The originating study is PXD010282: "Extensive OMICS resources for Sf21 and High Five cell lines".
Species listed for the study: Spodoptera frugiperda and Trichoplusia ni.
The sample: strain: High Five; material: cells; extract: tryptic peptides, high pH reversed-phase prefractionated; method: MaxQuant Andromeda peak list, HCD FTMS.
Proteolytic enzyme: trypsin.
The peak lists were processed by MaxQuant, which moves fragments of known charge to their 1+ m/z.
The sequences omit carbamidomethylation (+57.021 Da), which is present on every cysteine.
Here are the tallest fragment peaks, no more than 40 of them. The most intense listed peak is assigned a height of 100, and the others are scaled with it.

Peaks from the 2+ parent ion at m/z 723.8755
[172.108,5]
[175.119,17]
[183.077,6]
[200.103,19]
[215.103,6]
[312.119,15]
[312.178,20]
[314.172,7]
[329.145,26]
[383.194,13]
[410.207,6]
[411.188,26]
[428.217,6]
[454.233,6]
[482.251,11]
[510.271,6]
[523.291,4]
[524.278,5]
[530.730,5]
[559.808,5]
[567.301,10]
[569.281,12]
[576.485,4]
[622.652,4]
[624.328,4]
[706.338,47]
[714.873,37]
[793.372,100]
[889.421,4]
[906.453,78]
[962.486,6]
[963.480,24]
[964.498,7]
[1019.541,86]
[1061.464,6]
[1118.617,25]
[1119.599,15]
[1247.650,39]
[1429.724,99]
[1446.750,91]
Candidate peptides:
  QAEVLLSHQEHR (confident)
Formula: C61H99N21O20
Intensity explained: 76%
Backbone bonds with an ion: 9 of 11
Protein match: Spectrin beta chain (LOC113495669, A0A7E5VQ84)
Position in protein: 1180-1191
Protein's organism: Trichoplusia ni
Neutral mass: 1445.736 Da
Interpreted peaks: a2 172.108, y1 175.119, b2-NH3 183.077, b2 200.103, b3-NH3 312.119, y2 312.178, b3 329.145, b4-H2O 410.207, b4-NH3 411.188, b4 428.217, y8(2+) 510.271, b5-H2O 523.291, b5-NH3 524.278, y9(2+) 559.808, y4 569.281, y10(2+) 624.328, y5 706.338, prec-H2O(2+) 714.873, y6 793.372, y7-NH3 889.421, y7 906.453, y8 1019.541, y9 1118.617, y10 1247.650, prec 1446.750